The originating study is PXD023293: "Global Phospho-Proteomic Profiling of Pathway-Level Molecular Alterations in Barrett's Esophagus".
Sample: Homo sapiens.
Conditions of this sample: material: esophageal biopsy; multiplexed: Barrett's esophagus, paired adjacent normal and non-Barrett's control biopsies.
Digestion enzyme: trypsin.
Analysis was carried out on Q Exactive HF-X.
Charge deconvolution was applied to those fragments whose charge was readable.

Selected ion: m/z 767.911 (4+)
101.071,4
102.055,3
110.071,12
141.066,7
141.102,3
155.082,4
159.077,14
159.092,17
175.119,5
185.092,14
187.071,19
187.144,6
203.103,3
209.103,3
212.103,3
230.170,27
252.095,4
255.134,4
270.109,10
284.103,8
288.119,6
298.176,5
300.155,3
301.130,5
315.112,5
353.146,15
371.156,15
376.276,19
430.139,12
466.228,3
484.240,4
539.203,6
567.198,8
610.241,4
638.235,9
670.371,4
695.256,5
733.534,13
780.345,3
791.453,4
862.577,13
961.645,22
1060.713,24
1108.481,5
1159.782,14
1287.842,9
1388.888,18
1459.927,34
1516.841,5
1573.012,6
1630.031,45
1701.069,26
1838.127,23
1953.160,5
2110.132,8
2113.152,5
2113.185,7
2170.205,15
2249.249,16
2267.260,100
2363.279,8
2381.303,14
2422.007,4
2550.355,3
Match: GETTLWNPGC(+57.02)DHAGIATQVVVEK(+229.16)K(+229.16) - firm
Modifications: carbamidomethylation on C10, a TMT 6/10/11-plex tag on K23 and a TMT 6/10/11-plex tag on K24 | Elemental formula: C129[13C]8H220N34[15N]2O41S | Share of listed intensity explained: 85% | From protein: Valine--tRNA ligase (VARS1, P26640) | Organism: Homo sapiens
Peaks accounted for:
- 101.071: imm. Q
- 102.055: imm. E
- 110.071: imm. H
- 155.082: internal-PG
- 159.077: a2
- 159.092: imm. W
- 185.092: internal-TT-H2O
- 187.071: b2
- 203.103: internal-TT
- 209.103: internal-HA
- 212.103: internal-NP
- 230.170: intact tag
- 270.109: b3-H2O
- 288.119: b3
- 301.130: internal-WN
- 315.112: internal-PGC(+57.02)
- 371.156: b4-H2O
- 376.276: y1
- 430.139: internal-PGC(+57.02)D
- 484.240: b5-H2O
- 567.198: internal-PGC(+57.02)DH
- 638.235: internal-PGC(+57.02)DHA
- 733.534: y2
- 862.577: y3
- 961.645: y4
- 1060.713: y5
- 1159.782: y6
- 1287.842: y7
- 1388.888: y8
- 1459.927: y9
- 1573.012: y10
- 1630.031: y11
- 1701.069: y12
- 1838.127: y13
- 1953.160: y14
- 2113.185: y15
- 2170.205: y16
- 2249.249: y17-H2O
- 2267.260: y17
- 2363.279: y18-H2O
- 2381.303: y18
- 2550.355: y19-NH3